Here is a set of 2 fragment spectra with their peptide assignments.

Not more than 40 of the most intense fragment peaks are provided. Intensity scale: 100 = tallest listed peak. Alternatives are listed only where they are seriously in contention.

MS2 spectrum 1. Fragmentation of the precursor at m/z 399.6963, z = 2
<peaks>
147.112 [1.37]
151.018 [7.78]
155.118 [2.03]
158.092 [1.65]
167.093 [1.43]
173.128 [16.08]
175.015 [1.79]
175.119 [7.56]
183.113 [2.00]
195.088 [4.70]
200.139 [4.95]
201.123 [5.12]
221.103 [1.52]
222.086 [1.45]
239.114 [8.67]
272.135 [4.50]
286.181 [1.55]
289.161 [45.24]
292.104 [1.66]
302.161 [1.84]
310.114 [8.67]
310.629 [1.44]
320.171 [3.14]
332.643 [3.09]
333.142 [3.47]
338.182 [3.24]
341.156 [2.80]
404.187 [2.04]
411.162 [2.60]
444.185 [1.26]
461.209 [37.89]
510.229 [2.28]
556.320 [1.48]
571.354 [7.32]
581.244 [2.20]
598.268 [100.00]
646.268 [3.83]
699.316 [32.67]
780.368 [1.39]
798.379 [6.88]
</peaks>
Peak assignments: 175.119: y1 | 289.161: y2 | 404.187: y3 | 461.209: y4 | 598.268: y5 | 699.316: y6 | 201.123: b2 | 338.182: b3 | 510.229: b5 | 158.092: y1-NH3 | 272.135: y2-NH3 | 444.185: y4-NH3 | 581.244: y5-NH3 | 341.156: y6-H2O²⁺ | 183.113: b2-H2O | 320.171: b3-H2O | 173.128: a2 | 798.379: parent | 167.093: int. HG-CO | 195.088: int. HG | 221.103: int. TH-H2O | 239.114: int. TH | 310.114: int. HGD | 411.162: int. THGD
Candidate peptides:
1. VTHGDNR, firm
Bonds covered: 6 of 6
Protein's organism: Caenorhabditis elegans
Precursor neutral mass: 797.378 Da
Peptide ends: one end was not made by the enzyme

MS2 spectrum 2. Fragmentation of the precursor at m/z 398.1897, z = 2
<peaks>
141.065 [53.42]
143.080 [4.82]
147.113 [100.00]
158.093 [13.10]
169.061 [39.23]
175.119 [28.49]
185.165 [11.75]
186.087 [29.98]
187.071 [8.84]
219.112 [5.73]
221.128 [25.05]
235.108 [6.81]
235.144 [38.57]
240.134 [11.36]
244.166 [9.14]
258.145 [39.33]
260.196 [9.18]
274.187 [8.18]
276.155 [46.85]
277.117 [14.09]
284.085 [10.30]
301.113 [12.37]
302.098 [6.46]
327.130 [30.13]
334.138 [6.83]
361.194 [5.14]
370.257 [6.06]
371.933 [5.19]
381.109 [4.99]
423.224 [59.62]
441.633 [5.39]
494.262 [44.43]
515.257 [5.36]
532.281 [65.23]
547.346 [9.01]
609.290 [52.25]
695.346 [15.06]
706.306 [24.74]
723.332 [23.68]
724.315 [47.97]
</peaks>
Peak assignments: 147.113: y1 | 276.155: y2 | 423.224: y3 | 494.262: y4 | 609.290: y5 | 723.332: y6 | 186.087: b2 | 301.113: b3 | 258.145: y2-H2O | 706.306: y6-NH3 | 169.061: b2-NH3 | 284.085: b3-NH3 | 158.093: a2 | 187.071: int. DA | 219.112: int. AF | 277.117: int. FE | 334.138: int. DAF
Candidate peptides:
1. ANDAFEK selected as M+1, firm
Bonds covered: 6 of 6
Protein's organism: Caenorhabditis elegans
Precursor neutral mass: 794.365 Da (M+1 peak)

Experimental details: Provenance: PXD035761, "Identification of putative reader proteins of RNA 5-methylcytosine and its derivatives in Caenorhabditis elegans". In terms of species, the sample is from Caenorhabditis elegans. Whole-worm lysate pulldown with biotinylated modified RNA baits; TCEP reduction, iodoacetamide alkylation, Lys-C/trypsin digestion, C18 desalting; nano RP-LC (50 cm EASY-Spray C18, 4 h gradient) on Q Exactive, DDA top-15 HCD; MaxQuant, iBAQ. Recorded for this sample: material: whole worm lysate, RNA bait pulldown; time: gravid adult; medium: NGM plates with E. coli HB101. Digested with trypsin. Acquisition was done on Q Exactive. These are deconvoluted peaks, so an ion of higher charge, the precursor included, can appear at its 1+ m/z.